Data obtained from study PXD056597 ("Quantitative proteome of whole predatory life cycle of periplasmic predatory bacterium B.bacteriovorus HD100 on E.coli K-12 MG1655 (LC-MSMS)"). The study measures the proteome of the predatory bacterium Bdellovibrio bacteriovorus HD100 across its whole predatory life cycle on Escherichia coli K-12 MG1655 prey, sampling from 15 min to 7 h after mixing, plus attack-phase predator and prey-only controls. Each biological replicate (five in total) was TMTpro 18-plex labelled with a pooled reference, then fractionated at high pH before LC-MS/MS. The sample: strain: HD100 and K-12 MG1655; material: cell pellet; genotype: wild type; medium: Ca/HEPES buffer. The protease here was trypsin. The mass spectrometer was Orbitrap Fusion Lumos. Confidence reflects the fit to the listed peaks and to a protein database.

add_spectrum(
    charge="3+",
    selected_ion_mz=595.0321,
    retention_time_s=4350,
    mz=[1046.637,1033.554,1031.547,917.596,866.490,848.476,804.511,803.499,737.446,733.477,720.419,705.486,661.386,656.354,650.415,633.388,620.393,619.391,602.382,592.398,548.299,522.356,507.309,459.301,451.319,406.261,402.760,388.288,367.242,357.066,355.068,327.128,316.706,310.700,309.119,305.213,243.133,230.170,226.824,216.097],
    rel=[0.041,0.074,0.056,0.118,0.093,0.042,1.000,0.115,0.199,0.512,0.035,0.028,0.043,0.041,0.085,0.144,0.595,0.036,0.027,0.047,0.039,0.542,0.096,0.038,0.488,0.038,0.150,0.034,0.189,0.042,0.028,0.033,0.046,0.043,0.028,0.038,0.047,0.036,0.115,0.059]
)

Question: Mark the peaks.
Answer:
ion	m/z
y1+ +K[+304.2071]	451.319
y2+ +A	522.356
y3+ +Q	650.415
y4+ +S	737.446
y5+ +E	866.490
b1+ +[+304.2071]-T	406.261
b2+ +T	507.309
b3+ +L	620.393
b4+ +L	733.477
b5+ +A	804.511
b6+ +I	917.596
b7+ +E	1046.637
y3-NH3+	633.388
y4-NH3+	720.419
y5-H2O+	848.476
b3-H2O+	602.382
a3+	592.398
a4+	705.486
internal-SQ	216.097
internal-IE	243.133
intact tag	305.213

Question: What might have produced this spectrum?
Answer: {"[+304.2071]-TTLLAIESQAK[+304.2071]": 0.99}